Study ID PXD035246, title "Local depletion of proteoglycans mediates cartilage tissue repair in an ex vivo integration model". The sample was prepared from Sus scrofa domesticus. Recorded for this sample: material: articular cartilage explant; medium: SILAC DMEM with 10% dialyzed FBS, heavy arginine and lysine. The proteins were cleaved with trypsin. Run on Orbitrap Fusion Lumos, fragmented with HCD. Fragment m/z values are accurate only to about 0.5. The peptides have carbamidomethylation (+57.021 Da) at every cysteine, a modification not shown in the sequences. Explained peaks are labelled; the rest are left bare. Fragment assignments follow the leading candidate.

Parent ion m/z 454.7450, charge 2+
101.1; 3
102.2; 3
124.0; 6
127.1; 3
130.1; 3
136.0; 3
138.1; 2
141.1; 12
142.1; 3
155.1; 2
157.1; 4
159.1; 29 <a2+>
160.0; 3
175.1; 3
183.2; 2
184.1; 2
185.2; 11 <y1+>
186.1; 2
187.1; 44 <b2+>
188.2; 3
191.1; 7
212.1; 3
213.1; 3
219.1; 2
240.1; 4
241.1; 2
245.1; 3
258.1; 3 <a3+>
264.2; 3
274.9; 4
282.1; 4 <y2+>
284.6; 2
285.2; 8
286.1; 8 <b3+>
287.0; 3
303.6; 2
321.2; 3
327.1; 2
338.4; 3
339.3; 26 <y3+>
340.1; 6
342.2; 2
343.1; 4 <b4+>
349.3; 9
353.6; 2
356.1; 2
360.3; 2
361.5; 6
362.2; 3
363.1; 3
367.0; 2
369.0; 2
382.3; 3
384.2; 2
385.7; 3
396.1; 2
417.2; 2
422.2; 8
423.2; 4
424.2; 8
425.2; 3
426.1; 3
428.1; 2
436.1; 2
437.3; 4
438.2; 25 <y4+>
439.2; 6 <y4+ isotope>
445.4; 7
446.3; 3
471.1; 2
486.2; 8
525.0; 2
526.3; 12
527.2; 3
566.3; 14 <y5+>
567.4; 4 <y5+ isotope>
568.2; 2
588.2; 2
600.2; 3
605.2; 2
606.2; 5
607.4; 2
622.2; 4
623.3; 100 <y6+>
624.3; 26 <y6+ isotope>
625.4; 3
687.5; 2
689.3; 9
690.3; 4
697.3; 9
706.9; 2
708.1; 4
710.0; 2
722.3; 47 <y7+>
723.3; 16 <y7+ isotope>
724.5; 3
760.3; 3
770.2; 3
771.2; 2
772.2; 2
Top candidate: GEVGQVGPR(+10.01)
Reliability: confident, 99%
Competing matches: none close
Mods: a heavy SILAC label on R9; Formula: C31[13C]6H63N9[15N]4O13; Theoretical neutral mass: 907.4751 Da; Mass error: +0.4 ppm; Bonds covered: 7 of 8; Stretches of unproven order: G1-E2